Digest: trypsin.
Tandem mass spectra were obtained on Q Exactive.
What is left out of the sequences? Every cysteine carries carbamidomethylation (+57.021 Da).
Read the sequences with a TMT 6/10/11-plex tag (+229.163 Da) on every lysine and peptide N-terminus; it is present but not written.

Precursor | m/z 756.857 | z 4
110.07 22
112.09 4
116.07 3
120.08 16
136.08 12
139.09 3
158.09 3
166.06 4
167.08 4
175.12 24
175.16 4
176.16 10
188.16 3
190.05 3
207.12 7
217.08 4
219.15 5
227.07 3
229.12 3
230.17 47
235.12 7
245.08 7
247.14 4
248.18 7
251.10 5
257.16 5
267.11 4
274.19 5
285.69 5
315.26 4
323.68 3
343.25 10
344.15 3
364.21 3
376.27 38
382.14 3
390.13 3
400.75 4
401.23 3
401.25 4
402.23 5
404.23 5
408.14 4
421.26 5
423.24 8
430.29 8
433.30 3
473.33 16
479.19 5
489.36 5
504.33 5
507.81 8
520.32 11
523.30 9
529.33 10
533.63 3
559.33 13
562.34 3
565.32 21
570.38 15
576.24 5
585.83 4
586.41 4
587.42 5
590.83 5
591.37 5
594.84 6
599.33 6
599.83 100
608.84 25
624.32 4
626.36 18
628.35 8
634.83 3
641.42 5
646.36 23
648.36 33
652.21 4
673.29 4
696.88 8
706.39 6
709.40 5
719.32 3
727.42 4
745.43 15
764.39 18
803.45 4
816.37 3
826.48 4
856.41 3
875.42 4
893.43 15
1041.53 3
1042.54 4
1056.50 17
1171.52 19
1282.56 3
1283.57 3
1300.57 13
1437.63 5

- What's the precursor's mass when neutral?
  The calculation (m/z − 1.00728) × 4 returns 3023.399 Da.

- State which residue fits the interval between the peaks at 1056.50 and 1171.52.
  The step is 115.02; aspartate (D) has residue mass 115.03 and matches it.

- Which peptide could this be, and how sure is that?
  ISESVLRDS[+79.9663]PPPHEDYEDEVFVR, 99%

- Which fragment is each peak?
  110.07 [imm H]; 112.09 [imm R-NH3]; 120.08 [imm F]; 136.08 [imm Y]; 158.09 [y1-NH3]; 175.12 [y1]; 207.12 [internal-PH-CO]; 217.08 [internal-SE]; 219.15 [internal-VF-CO]; 227.07 [internal-ED-H2O]; 229.12 [internal-EV]; 230.17 [tag ion]; 235.12 [internal-PH]; 245.08 [internal-ED]; 247.14 [internal-VF]; 257.16 [y2-NH3]; 267.11 [internal-HE]; 274.19 [y2]; 315.26 [a1]; 343.25 [b1]; 344.15 [internal-DEV]; 382.14 [internal-HED]; 390.13 [internal-EDY-H2O]; 404.23 [y3-NH3]; 408.14 [internal-EDY]; 421.26 [y3]; 430.29 [b2]; 479.19 [internal-PHED]; 507.81 [b7 2+]; 520.32 [y4]; 559.33 [b3]; 565.32 [b8 2+]; 576.24 [internal-PPHED]; 599.83 [b9-H3PO4 2+]; 628.35 [b4-H2O]; 646.36 [b4]; 648.36 [b10-H3PO4 2+]; 673.29 [internal-PPPHED]; 696.88 [b11-H3PO4 2+]; 719.32 [y11 2+]; 727.42 [b5-H2O]; 745.43 [b5]; 764.39 [y6]; 816.37 [y13 2+]; 875.42 [y7-H2O]; 893.43 [y7]; 1056.50 [y8]; 1171.52 [y9]; 1282.56 [y10-H2O]; 1283.57 [y10-H2O iso1]; 1300.57 [y10]; 1437.63 [y11]

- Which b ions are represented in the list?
  b1, b2, b3, b4, b5, b7 and b8.

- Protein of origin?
  Protein Shroom3 (SHROOM3, Q8TF72), residues 1489 to 1511.